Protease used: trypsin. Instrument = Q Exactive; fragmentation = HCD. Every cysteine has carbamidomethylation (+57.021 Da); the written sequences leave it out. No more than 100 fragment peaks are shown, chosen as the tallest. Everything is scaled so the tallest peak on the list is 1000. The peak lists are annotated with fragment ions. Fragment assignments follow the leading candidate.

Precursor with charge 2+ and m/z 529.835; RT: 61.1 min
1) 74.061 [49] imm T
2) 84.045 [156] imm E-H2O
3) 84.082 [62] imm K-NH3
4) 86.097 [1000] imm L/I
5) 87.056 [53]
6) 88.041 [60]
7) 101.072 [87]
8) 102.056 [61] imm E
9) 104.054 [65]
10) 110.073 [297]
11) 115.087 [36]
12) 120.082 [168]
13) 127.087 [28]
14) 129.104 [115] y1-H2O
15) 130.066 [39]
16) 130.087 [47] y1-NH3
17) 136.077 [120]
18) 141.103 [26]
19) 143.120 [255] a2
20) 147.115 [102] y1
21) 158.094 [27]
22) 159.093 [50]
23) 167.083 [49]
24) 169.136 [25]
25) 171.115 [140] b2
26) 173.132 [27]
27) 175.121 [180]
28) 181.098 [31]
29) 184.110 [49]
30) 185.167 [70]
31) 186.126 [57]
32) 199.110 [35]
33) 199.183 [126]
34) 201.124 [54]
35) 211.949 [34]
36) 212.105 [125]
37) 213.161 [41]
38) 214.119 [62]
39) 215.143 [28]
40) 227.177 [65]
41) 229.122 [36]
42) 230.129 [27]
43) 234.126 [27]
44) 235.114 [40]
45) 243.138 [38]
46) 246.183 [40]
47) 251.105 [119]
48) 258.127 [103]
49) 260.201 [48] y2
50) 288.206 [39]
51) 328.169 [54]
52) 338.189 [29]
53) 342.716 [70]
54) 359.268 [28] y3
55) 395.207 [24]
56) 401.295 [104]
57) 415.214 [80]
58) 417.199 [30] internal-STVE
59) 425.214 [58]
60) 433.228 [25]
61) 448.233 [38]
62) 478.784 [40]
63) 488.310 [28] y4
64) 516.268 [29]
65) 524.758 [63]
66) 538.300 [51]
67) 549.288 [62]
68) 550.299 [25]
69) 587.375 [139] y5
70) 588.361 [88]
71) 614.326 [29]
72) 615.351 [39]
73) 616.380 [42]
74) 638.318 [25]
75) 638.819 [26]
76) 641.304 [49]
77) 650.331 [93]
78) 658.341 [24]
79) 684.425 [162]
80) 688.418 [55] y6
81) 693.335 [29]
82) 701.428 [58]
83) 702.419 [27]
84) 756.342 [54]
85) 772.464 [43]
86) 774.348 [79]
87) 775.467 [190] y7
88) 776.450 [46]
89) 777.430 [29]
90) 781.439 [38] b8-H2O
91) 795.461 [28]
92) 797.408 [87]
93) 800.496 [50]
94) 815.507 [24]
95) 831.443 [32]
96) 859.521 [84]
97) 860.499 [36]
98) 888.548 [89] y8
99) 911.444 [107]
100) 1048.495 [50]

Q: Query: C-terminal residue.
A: That is lysine (K).

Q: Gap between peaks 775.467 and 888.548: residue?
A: Gap 113.081: leucine or isoleucine (L/I), residue mass 113.084.

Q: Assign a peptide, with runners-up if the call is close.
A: GIISTVEVLK, 99%

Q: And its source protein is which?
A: Puromycin-sensitive aminopeptidase (NPEPPS, P55786), residues 629 to 638.

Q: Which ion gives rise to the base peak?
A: Peak at m/z 86.097, assigned imm L/I: the immonium ion of leucine or isoleucine.